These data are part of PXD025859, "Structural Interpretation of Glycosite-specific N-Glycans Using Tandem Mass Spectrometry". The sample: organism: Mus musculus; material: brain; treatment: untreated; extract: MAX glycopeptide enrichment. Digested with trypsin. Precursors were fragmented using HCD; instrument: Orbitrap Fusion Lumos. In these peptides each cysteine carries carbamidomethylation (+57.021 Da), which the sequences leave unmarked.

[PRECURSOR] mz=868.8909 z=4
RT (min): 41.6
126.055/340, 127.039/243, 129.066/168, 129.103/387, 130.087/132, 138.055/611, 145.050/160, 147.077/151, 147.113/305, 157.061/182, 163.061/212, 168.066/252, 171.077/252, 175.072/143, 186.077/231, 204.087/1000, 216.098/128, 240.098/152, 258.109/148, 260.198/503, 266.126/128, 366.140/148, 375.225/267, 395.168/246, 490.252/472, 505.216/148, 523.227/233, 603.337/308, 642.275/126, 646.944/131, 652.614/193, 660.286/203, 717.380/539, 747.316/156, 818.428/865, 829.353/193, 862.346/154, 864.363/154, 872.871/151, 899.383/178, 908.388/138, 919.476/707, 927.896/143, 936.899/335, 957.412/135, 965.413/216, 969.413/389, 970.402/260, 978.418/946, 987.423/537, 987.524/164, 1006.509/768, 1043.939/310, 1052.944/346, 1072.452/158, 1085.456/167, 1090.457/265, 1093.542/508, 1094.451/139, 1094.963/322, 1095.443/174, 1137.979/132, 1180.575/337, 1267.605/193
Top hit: EQHQHSDLDSNQTHSAGTMTSSSSTTNIDDLK
Certainty: 99%
Mods: none
Precursor mass error: +7.6 ppm
Explained intensity: 71%
Backbone bonds with an ion: 25 of 31
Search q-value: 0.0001
Organism: Mus musculus
Assignments:
147.113,y1
260.198,y2
375.225,y3
490.252,y4
603.337,y5
717.380,y6
818.428,y7
919.476,y8
1006.509,y9
1093.542,y10
1180.575,y11
1267.605,y12
258.109,b2
395.168,b3
523.227,b4
660.286,b5
747.316,b6
862.346,b7
1090.457,b9
829.353,b14²⁺
872.871,b15²⁺
908.388,b16²⁺
936.899,b17²⁺
987.423,b18²⁺
1052.944,b19²⁺
957.412,b27³⁺
129.103,y1-H2O
130.087,y1-NH3
240.098,b2-H2O
505.216,b4-H2O
642.275,b5-H2O
1072.452,b9-H2O
864.363,b15-NH3²⁺
899.383,b16-H2O²⁺
927.896,b17-H2O²⁺
978.418,b18-H2O²⁺
1043.939,b19-H2O²⁺
1094.963,b20-NH3²⁺
1137.979,b21-H2O²⁺
129.066,internal AG
147.077,internal SS-CO
157.061,internal SS-H2O
175.072,internal SS
216.098,internal TN
266.126,internal QH